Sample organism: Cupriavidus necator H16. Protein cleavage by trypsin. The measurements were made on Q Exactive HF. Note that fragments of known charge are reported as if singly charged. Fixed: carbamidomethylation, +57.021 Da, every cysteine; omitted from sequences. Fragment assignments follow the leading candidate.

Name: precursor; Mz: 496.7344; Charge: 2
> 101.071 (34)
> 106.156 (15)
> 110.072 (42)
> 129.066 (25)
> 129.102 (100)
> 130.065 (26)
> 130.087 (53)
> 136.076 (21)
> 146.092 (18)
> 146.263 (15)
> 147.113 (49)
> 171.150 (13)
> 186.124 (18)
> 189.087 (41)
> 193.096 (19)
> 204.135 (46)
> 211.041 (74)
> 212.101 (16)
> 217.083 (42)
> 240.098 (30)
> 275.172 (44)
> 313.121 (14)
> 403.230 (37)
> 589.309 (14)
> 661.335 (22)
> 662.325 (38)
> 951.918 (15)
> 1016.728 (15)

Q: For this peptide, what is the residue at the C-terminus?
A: Lysine (K).

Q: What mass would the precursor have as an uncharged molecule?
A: 991.454 Da, obtained as 2 × (m/z − 1.00728).

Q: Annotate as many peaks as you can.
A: 147.113 -> y1, 204.135 -> y2, 275.172 -> y3, 403.230 -> y5, 589.309 -> y6, 129.102 -> y1-H2O, 130.087 -> y1-NH3, 186.124 -> y2-H2O, 240.098 -> b2-NH3, 101.071 -> a1

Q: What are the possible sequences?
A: QQM[Oxidation]WGAAGK, 0.99